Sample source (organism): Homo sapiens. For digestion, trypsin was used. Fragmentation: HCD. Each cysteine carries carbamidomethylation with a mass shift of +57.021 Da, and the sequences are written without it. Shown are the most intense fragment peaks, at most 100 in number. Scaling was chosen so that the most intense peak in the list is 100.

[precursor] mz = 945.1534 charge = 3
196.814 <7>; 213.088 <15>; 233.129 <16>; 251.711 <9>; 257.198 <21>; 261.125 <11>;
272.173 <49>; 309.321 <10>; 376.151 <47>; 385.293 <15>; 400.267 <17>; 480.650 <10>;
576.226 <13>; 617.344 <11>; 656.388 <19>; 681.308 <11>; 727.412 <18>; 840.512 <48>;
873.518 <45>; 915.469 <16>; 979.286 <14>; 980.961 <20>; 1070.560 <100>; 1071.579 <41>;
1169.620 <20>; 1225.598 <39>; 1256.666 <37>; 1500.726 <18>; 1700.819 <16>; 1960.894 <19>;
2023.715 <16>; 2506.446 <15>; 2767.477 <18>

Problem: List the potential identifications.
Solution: KKKPDYLPYAEDESVDDLAQQKPR [firm, 99%]

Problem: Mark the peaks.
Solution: 213.088 internal PD | 233.129 internal PY-CO | 257.198 b2 | 261.125 internal PY | 272.173 y2 | 376.151 internal PDY | 385.293 b3 | 400.267 y3 | 656.388 y5 | 727.412 y6 | 840.512 y7 | 873.518 b7 | 980.961 y17++ | 1070.560 y9 | 1169.620 y10 | 1256.666 y11 | 1500.726 y13 | 1700.819 y15 | 1960.894 y17

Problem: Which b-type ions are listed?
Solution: b2, b3 and b7.

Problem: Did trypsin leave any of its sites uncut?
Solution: n = 2; after K1 and K2.